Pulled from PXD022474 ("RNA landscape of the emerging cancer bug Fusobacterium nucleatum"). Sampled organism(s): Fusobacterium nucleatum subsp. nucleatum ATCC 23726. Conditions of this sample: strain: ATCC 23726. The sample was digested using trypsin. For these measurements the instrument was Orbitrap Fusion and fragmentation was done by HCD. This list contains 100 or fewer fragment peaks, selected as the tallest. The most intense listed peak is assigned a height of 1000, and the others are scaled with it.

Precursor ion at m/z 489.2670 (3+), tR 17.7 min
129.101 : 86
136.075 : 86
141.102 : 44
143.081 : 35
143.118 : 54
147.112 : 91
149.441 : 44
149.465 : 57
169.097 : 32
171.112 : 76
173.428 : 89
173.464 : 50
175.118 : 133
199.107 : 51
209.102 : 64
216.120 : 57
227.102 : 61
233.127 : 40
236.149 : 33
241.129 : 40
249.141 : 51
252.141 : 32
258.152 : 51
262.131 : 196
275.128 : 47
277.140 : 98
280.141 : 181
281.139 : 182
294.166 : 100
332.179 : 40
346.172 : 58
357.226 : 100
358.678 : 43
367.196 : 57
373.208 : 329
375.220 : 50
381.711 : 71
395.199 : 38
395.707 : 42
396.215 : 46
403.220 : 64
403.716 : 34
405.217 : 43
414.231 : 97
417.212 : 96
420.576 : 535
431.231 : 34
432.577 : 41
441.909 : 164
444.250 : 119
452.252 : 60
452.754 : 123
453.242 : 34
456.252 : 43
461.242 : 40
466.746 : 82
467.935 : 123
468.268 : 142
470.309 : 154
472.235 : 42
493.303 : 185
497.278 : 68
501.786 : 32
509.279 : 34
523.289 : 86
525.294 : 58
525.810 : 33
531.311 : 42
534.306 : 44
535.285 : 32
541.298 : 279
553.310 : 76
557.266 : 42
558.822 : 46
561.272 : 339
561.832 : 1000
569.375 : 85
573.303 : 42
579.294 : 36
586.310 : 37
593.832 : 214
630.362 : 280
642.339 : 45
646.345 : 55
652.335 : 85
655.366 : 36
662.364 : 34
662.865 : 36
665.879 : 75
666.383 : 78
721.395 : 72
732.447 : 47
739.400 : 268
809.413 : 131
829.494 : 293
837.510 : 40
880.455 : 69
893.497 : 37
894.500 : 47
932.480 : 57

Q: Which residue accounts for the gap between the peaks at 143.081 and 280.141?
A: The match is histidine (H): gap 137.060, residue mass 137.059.

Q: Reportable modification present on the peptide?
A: The answer is yes: oxidation on M11.

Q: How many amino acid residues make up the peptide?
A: 12 residues in total.

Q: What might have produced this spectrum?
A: AAHHRPYVIVM[Oxidation]R, probability 0.99

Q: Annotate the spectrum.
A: 136.08 imm. Y, 143.08 b2, 175.12 y1, 209.10 b4^2+, 252.14 a3, 262.13 b3-H2O, 280.14 b3, 357.23 y3-CH4SO, 417.21 b7^2+, 441.91 y10^3+, 466.75 b8^2+, 467.94 precursor-CH4SO^3+, 468.27 precursor-CH4SO^3+ 13C, 470.31 y4-CH4SO, 493.30 y8-CH4SO^2+, 523.29 b9^2+, 525.29 y8^2+, 534.31 y4, 561.83 y9-CH4SO^2+, 569.38 y5-CH4SO, 573.30 b5, 593.83 y9^2+, 630.36 y10-CH4SO^2+, 646.35 b11^2+, 652.34 b6-H2O, 662.36 y10^2+, 662.87 y10^2+ 13C, 829.49 y7-CH4SO, 893.50 y7, 932.48 b8